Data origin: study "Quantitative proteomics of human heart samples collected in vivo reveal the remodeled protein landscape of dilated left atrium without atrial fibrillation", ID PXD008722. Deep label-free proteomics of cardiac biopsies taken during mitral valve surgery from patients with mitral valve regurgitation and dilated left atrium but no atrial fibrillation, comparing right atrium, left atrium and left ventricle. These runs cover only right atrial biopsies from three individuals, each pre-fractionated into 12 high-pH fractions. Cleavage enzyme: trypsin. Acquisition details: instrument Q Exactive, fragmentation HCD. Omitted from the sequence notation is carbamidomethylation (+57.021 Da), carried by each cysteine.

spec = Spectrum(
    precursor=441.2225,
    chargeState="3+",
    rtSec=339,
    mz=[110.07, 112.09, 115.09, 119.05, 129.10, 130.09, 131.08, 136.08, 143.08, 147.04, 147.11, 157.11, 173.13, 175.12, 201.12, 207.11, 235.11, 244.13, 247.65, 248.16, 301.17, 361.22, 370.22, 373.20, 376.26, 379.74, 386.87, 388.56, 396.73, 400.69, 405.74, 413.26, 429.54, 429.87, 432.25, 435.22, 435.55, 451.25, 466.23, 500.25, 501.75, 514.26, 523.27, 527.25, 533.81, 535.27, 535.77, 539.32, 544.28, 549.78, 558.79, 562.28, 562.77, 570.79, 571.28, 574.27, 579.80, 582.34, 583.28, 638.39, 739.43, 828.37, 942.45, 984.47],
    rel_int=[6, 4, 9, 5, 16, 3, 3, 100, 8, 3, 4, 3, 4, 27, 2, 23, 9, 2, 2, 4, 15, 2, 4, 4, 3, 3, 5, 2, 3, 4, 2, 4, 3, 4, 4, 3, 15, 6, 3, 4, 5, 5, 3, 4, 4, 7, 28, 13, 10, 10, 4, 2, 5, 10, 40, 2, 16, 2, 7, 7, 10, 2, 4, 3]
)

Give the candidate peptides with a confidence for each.
YAADRNHYRR, 99%

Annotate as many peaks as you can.
175.12 y1 +R, 247.65 y3^2+ +YR, 373.20 y5^2+ +NH, 451.25 y6^2+ +R, 544.28 y8^2+ +AD, 579.80 y9^2+ +A, 386.87 y9^3+, 235.11 b2 +YA, 828.37 b7, 574.27 b9^2+ +YR, 157.11 y1-18, 500.25 y7-17^2+, 535.27 y8-18^2+, 535.77 y8-17^2+, 570.79 y9-18^2+, 571.28 y9-17^2+, 207.11 a2, 435.22 precursor-18^3+, 435.55 precursor-17^3+, 115.09 int AA-28, 143.08 int AA, 110.07 imm H, 112.09 imm R-17, 136.08 imm Y